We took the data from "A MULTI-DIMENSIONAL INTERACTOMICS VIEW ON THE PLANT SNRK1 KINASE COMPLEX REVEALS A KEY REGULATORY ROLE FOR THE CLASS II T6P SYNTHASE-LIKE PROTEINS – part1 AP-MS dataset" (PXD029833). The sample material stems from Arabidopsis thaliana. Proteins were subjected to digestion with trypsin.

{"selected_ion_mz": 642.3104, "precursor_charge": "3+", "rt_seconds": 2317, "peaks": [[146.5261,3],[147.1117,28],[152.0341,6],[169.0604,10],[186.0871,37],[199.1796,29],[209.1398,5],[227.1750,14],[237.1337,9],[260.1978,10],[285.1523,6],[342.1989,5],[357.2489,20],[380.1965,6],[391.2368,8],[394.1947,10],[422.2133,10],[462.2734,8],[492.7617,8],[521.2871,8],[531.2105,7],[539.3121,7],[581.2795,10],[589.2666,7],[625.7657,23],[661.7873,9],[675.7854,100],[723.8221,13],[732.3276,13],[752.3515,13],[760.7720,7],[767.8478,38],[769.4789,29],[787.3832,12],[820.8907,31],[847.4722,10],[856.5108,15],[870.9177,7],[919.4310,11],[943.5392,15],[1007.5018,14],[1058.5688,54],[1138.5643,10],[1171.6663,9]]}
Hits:
1. GQVHVEHMC[+57.0215]SNALAMIK, firm
Modifications: carbamidomethylation on C9
Theoretical neutral mass: 1923.9117 Da
Precursor mass error: -1.2 ppm
Bonds covered: 12 of 16
Order not shown by the fragments: G1-Q2, E6-H7, S10-A12
Peak annotations:
y1+: 147.11
y2+: 260.20
y3+: 391.24
y4+: 462.27
y8+: 847.47
y9+: 1007.50
y13++: 752.35
y14++: 820.89
b2+: 186.09
b3+: 285.15
b4+: 422.21
b5+: 521.29
b7+: 787.38
b7++: 394.19
b12++: 675.79
b13++: 732.33
b14++: 767.85
b2-NH3+: 169.06
b9-NH3++: 531.21
b13-NH3++: 723.82
internal-VH-CO: 209.14
internal-VH: 237.13